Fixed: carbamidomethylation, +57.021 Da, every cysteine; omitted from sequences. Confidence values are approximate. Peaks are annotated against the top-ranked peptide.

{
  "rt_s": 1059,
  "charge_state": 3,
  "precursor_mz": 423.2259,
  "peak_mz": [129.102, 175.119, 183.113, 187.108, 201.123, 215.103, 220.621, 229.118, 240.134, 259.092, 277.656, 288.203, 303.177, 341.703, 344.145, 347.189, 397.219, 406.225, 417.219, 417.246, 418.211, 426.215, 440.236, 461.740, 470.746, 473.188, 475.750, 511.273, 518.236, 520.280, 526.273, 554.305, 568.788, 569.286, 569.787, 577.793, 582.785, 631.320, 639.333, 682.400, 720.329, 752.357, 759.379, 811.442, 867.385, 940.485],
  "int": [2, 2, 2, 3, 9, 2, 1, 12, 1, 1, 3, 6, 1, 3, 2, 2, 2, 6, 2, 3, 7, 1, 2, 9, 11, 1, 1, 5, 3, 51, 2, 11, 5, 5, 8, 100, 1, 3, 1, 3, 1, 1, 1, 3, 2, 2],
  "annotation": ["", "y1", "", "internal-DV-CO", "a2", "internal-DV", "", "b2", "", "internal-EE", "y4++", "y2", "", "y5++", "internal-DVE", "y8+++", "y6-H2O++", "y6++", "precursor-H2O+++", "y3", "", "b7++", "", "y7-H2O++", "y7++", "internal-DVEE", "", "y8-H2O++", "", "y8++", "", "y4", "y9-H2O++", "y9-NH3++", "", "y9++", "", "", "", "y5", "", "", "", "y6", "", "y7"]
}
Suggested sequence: IDVEEKHELR
Estimated confidence: high
Other contenders: nothing close
Modified residues: none
Calculated monoisotopic mass: 1266.6568 Da
Mass error: -0.7 ppm
Intensity explained: 86%
Precursor neutral mass: 1266.656 Da
Order taken from the database: none

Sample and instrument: The sample: run type: standard. Ions fragmented via HCD. Origin: chemical peptide synthesis.